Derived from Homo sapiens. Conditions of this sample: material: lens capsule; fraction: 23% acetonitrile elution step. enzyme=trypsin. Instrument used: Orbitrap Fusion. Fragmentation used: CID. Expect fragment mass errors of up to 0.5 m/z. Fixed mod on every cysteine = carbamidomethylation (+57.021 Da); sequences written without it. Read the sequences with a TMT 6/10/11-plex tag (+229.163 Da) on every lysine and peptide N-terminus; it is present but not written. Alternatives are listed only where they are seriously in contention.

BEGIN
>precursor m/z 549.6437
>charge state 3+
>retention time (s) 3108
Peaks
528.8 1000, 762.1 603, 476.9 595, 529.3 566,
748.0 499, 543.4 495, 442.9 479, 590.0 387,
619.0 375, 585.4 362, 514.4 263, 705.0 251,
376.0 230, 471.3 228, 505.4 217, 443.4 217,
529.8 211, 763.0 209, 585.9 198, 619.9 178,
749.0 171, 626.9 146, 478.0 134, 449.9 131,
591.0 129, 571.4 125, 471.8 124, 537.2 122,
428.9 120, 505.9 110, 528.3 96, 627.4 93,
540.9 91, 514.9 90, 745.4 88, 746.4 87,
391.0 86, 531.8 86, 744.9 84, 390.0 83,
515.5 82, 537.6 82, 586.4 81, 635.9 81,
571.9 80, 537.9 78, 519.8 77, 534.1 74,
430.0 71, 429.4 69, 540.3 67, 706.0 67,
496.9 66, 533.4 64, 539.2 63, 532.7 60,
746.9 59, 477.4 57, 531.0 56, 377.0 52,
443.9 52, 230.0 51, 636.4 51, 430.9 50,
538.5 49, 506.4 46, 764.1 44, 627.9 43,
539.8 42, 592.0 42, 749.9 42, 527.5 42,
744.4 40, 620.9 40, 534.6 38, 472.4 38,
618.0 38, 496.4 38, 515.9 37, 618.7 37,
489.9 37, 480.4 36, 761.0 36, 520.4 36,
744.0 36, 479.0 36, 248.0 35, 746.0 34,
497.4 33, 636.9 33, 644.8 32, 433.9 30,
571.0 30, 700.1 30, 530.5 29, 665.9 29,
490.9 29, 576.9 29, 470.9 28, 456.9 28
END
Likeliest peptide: IFEEHGDLTK
Match probability: 99%
PTMs: only the fixed ones
Elemental formula: C69[13C]8H121N15[15N]2O22
Theoretical neutral mass: 1645.9081 Da
Mass error: +0.7 ppm
Matched intensity: 53%
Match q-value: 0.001
Source protein: Serpin A12 (SERPINA12, Q8IW75)
Protein positions: 331-340
Protein's organism: Homo sapiens
Order not fixed by the main ion series: I1-F2
Marked peaks:
b7++ 528.8
y5 762.1
y2 476.9
b4 748.0
prec-H2O+++ 543.4
b5++ 442.9
y3 590.0
b3 619.0
b8++ 585.4
y7++ 514.4
y4 705.0
y1 376.0
b6++ 471.3
y5 isotope 763.0
b3 isotope 619.9
b4 isotope 749.0
y6++ 449.9
b9++ 635.9
y4 isotope 706.0
y1 isotope 377.0
b2 489.9